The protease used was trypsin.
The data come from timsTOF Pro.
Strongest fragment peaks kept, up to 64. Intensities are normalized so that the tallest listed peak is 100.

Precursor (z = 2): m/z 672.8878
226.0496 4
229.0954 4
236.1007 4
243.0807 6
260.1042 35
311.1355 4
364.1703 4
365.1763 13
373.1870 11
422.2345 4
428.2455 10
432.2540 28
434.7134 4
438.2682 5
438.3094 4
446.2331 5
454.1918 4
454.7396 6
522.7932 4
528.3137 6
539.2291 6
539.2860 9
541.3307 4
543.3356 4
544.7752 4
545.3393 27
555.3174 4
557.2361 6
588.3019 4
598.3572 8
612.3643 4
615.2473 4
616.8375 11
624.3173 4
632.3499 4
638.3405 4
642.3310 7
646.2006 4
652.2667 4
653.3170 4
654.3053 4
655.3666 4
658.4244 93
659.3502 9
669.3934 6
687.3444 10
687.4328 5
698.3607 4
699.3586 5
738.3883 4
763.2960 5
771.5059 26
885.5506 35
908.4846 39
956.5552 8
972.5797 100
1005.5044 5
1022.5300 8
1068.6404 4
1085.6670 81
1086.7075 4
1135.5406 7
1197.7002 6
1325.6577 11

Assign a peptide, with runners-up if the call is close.
MQISNILISGLR (almost certain, 99%)

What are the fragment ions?
mz,ion
972.5797,y9
658.4244,y6
1085.6670,y10
885.5506,y8
260.1042,b2
432.2540,y4
545.3393,y5
771.5059,y7
373.1870,b3
687.3444,b6
428.2455,ISNI internal
659.3502,a6
598.3572,y11-H2O++
243.0807,b2-NH3
528.3137,y5-NH3
557.2361,b5-NH3
543.3356,y10++
1068.6404,y10-NH3

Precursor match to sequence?
Referenced to the computed m/z of 672.8870, the error is +1.1 ppm.

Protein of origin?
E1 ubiquitin-activating enzyme (A0A8C2IYZ7, Cyprinus carpio), residues 97 to 108 (other genes whose proteins hold it: 25).

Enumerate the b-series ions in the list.
b2, b3 and b6.

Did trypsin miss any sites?
No site was missed.